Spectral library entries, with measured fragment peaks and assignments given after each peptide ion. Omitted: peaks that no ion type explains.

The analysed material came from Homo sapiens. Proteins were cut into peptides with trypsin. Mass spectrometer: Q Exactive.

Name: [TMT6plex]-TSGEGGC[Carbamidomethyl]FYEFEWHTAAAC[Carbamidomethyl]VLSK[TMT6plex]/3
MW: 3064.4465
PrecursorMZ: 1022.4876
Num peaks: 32
110.071 82 immonium H
120.081 55 immonium F
136.076 37 immonium Y
159.092 41 immonium W
230.170 100 tag ion
239.113 10 int. HT
249.123 7 int. EF-CO
277.118 8 int. EF
293.113 13 int. YE
303.224 8 a1
324.145 15 int. WH
331.218 15 b1
376.276 49 y1
463.308 37 y2
475.271 7 b3
576.391 24 y3
604.314 25 b4
661.337 9 b5
675.460 17 y4
718.358 19 b6
835.494 11 y5
850.392 20 a7
878.389 40 b7
906.528 12 y6
977.568 12 y7
997.461 14 a8
1025.456 40 b8
1048.605 12 y8
1149.651 17 y9
1160.522 8 a9
1188.523 13 b9
1317.569 19 b10
Probability correct: 99%

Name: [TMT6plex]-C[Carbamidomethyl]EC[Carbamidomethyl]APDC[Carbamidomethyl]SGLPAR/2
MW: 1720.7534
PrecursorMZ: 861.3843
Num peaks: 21
158.092 19 y1-NH3
175.119 61 y1
213.087 9 int. PD
230.170 100 tag ion
326.182 43 y3-NH3
362.206 28 a1
390.201 23 b1
491.249 13 a2
519.243 26 b2
600.348 10 y6
602.261 12 y11(2+)
651.279 23 a3
679.274 33 b3
722.317 19 a4
750.310 51 b4
760.377 60 y7
962.389 19 b6
972.458 23 y9
1043.491 10 y10
1203.521 14 y11
1266.478 14 b9
Probability correct: 99%

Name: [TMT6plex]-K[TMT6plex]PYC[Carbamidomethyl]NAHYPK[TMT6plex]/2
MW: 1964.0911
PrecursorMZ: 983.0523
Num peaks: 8
230.170 100 tag ion
376.275 23 y1
473.329 56 y2
559.433 26 a1
587.428 48 b1
636.390 9 y3
743.290 10 int. PYC[Carbamidomethyl]NAH
1121.616 10 b5
Probability correct: 99%

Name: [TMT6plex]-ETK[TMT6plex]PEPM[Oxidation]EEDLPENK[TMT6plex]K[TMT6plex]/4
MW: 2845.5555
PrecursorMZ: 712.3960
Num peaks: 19
230.170 100 tag ion
331.218 9 a1
359.212 21 b1
376.276 18 y1
460.260 13 b2
789.523 25 a3
817.518 35 b3
847.575 18 y3
1015.618 33 a5
1043.612 62 b5
1073.671 90 y5
1140.667 9 b6
1186.756 40 y6
1223.702 9 b7-CH4SO
1301.780 7 y7
1352.744 9 b8-CH4SO
1430.828 7 y8
1481.788 6 b9-CH4SO
1596.816 52 b10-CH4SO
Probability correct: 99%